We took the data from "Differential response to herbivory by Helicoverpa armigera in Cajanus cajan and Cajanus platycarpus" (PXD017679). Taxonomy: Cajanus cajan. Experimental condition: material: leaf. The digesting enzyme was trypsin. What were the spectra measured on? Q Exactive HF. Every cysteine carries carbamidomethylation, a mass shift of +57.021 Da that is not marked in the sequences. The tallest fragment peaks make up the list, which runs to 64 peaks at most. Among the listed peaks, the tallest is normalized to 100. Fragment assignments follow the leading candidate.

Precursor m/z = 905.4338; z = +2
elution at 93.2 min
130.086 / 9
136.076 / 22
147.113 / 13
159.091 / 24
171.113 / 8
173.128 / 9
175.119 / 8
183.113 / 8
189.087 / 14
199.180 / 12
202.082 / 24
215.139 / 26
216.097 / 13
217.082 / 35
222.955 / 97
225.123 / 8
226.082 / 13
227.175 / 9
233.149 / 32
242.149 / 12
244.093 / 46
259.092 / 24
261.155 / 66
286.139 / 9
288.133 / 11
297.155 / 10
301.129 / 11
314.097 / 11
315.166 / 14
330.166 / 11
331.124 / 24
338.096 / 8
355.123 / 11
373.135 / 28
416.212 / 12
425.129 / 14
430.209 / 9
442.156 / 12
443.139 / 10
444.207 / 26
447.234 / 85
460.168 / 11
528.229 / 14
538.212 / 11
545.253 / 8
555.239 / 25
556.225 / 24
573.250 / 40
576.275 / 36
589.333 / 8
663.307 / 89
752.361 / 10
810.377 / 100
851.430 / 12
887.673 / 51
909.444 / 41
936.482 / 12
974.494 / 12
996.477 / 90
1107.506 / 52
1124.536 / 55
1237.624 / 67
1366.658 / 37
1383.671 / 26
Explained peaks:
130.086	y1-NH3
147.113	y1
159.091	Imm-W
173.128	a2
183.113	b2-H2O
189.087	internal-SE-CO
202.082	internal-SN
216.097	internal-QS
217.082	internal-SE
226.082	internal-NE-H2O
242.149	internal-LQ
244.093	internal-NE
259.092	internal-EE
261.155	y2
297.155	b3-H2O
301.129	internal-WN
315.166	b3
331.124	internal-SNE
355.123	internal-NEE-H2O
373.135	internal-NEE
416.212	a4
430.209	y3-NH3
444.207	b4
447.234	y3
460.168	internal-SNEE
545.253	a5
555.239	b5-H2O
556.225	b5-NH3
573.250	b5
576.275	y4
663.307	y5
810.377	y6
909.444	y7
996.477	y8
1107.506	y9-NH3
1124.536	y9
1237.624	y10
1366.658	y11
Peptide: LSNEELQSVFSEWNK
Certainty: very strong
PTMs: none
Theoretical neutral mass: 1808.8581 Da
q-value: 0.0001
Precursor neutral mass: 1808.853 Da
Order taken from the database: L1-N3